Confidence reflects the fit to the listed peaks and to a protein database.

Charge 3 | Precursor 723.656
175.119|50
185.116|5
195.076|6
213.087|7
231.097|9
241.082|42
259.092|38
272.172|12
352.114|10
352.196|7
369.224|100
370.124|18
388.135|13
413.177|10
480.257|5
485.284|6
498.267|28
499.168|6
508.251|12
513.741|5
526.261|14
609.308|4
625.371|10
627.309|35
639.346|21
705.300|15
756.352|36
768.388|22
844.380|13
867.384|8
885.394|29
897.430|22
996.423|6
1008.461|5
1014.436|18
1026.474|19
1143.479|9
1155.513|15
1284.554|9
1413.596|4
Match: STHSLLEEEEEEEEEPPR
Match probability: 99%
Modified residues: none
Elemental formula: C89H137N23O40
Calculated mass: 2167.9393 Da
Intensity explained: 89%
Bond coverage: 14 of 17
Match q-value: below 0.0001
Taxon: Mus musculus
Order not fixed by the main ion series: S1-S4
Peak labels:
175.119 → y1
185.116 → y3++
231.097 → int. EE-CO
241.082 → int. EE-H2O
259.092 → int. EE
272.172 → y2
352.196 → y3-NH3
369.224 → y3
370.124 → int. EEE-H2O
388.135 → int. EEE
413.177 → b4
480.257 → y4-H2O
498.267 → y4
508.251 → b5-H2O
513.741 → b9++
526.261 → b5
627.309 → y5
639.346 → b6
756.352 → y6
768.388 → b7
867.384 → y7-H2O
885.394 → y7
897.430 → b8
996.423 → y8-H2O
1008.461 → b9-H2O
1014.436 → y8
1026.474 → b9
1143.479 → y9
1155.513 → b10
1284.554 → b11
1413.596 → b12

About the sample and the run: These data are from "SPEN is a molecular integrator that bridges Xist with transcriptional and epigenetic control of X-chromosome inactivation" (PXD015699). Organism: Mus musculus. Sample conditions: material: nuclear extract; extract: GFP-trap immunoprecipitate. The protease here was trypsin. Precursors were fragmented using HCD; instrument: Q Exactive HF-X.